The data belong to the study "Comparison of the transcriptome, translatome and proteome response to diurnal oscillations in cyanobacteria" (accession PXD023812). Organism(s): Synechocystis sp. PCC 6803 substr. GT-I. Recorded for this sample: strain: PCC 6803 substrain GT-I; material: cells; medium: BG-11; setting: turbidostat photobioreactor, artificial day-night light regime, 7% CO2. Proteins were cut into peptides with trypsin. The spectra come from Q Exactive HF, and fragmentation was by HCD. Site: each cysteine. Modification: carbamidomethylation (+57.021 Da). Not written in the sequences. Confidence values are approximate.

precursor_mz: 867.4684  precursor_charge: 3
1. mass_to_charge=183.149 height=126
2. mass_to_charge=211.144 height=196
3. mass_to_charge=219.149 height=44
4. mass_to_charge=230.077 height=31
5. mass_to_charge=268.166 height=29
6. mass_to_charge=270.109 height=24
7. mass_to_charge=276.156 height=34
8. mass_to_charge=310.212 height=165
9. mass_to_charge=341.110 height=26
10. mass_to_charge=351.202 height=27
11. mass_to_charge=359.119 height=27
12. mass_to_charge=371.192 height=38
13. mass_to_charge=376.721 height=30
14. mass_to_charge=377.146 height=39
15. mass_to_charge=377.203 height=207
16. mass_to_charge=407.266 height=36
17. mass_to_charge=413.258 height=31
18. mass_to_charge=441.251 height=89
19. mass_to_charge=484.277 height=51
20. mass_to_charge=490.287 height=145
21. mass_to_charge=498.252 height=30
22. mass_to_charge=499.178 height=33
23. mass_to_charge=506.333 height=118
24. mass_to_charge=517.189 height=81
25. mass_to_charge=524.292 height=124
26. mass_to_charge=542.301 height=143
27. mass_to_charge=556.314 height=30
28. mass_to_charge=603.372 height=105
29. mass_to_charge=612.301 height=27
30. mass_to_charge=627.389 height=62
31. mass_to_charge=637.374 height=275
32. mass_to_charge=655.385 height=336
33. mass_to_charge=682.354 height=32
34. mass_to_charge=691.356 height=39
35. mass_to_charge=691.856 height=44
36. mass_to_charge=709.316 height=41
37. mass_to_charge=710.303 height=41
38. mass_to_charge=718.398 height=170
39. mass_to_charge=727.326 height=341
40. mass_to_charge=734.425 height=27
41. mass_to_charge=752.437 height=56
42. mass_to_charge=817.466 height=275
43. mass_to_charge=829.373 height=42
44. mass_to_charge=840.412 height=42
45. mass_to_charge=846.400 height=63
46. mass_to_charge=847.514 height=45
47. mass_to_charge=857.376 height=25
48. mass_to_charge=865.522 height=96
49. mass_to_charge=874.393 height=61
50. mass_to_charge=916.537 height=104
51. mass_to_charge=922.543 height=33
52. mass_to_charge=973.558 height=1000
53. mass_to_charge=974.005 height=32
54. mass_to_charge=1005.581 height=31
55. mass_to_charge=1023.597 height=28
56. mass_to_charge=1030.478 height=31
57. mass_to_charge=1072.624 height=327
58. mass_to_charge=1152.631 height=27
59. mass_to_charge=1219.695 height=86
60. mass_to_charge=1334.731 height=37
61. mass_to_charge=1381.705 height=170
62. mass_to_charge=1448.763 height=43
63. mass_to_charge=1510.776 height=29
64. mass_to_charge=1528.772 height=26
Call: PLVMTLPIGTENDFVGVVDILTEK
ID confidence: near certain, 99%
Chemical formula: C118H194N26O37S | Precursor mass error: +0.6 ppm | Matched intensity: 78% | Cleavages seen: 21 of 23 | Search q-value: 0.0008 | Taxon: Synechocystis sp. | Measured neutral mass: 2599.383 Da | Order not shown by the fragments: P1-L2, E23-K24
Marked peaks: 183.149 (a2+), 211.144 (b2+), 230.077 (int. ND), 268.166 (int. PIG), 276.156 (y2+), 310.212 (b3+), 341.110 (int. END-H2O), 359.119 (int. END), 371.192 (int. GVVD), 377.146 (int. NDF), 377.203 (y3+), 413.258 (a4+), 441.251 (b4+), 490.287 (y4+), 498.252 (int. PIGTE), 524.292 (b5-H2O+), 542.301 (b5+), 603.372 (y5+), 612.301 (int. PIGTEN), 627.389 (a6+), 637.374 (b6-H2O+), 655.385 (b6+), 718.398 (y6+), 734.425 (b7-H2O+), 752.437 (b7+), 817.466 (y7+), 847.514 (b8-H2O+), 865.522 (b8+), 916.537 (y8+), 922.543 (b9+), 973.558 (y9+), 1005.581 (b10-H2O+), 1023.597 (b10+), 1072.624 (y10+), 1152.631 (b11+), 1219.695 (y11+), 1334.731 (y12+), 1381.705 (b13+), 1448.763 (y13+), 1528.772 (b14+)